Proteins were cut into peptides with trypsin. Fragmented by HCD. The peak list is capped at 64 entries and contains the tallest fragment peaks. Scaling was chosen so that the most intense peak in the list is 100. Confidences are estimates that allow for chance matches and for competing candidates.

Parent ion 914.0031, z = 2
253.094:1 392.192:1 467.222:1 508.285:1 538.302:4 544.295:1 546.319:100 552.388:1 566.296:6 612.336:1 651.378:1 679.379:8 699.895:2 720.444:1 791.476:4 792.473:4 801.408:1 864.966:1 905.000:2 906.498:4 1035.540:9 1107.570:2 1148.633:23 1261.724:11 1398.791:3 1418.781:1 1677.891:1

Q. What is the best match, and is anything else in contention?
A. VTLDHIIEDALVVSFR (99%)

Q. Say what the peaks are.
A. int. DH = 253.094; y3-NH3 = 392.192; int. TLDH = 467.222; y4 = 508.285; a5 = 538.302; b5 = 566.296; b6 = 679.379; y12++ = 699.895; y6 = 720.444; y7 = 791.476; b7 = 792.473; precursor-H2O++ = 905.000; y8 = 906.498; y9 = 1035.540; b10 = 1107.570; y10 = 1148.633; y11 = 1261.724; y12 = 1398.791; b13 = 1418.781